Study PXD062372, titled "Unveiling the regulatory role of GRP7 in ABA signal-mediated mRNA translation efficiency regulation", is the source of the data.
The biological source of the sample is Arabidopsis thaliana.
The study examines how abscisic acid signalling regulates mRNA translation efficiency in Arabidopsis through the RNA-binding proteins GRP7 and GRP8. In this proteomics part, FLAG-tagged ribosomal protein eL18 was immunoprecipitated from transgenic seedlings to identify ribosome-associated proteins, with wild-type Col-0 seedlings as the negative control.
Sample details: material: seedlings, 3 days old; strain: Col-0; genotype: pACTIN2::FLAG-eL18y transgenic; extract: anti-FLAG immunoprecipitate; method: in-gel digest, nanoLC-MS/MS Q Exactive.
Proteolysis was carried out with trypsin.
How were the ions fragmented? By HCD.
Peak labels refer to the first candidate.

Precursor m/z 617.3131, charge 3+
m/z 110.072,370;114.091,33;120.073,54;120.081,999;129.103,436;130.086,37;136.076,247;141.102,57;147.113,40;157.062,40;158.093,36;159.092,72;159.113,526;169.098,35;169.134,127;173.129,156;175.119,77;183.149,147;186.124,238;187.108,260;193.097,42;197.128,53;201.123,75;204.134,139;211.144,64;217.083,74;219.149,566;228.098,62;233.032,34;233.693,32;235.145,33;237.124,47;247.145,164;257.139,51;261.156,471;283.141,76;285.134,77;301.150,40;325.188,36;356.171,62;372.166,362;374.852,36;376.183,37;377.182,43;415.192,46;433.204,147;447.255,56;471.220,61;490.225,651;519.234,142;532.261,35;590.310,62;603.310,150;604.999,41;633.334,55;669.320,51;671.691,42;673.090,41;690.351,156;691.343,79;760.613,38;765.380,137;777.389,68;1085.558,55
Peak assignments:
m/z 147.113: y1
m/z 204.134: y2
m/z 376.183: y3
m/z 433.204: y4
m/z 490.225: y5
m/z 603.310: y6
m/z 1085.558: y11
m/z 247.145: b2
m/z 129.103: y1-H2O
m/z 130.086: y1-NH3
m/z 186.124: y2-H2O
m/z 187.108: y2-NH3
m/z 415.192: y4-H2O
m/z 219.149: a2
m/z 173.129: int. SI-CO
m/z 183.149: int. PI-CO
m/z 201.123: int. SI
m/z 211.144: int. PI
m/z 257.139: int. HF-CO
m/z 285.134: int. HF
m/z 325.188: int. PIN
m/z 356.171: int. AHF
m/z 372.166: int. YAH
m/z 519.234: int. YAHF
m/z 110.072: H immonium
m/z 120.081: F immonium
m/z 136.076: Y immonium
Best match: FVYAHFPINASIGGD[+57.0215]GK
Probability correct: 70%
Not ruled out: something unlisted (30%)
Neutral mass: 1848.917 Da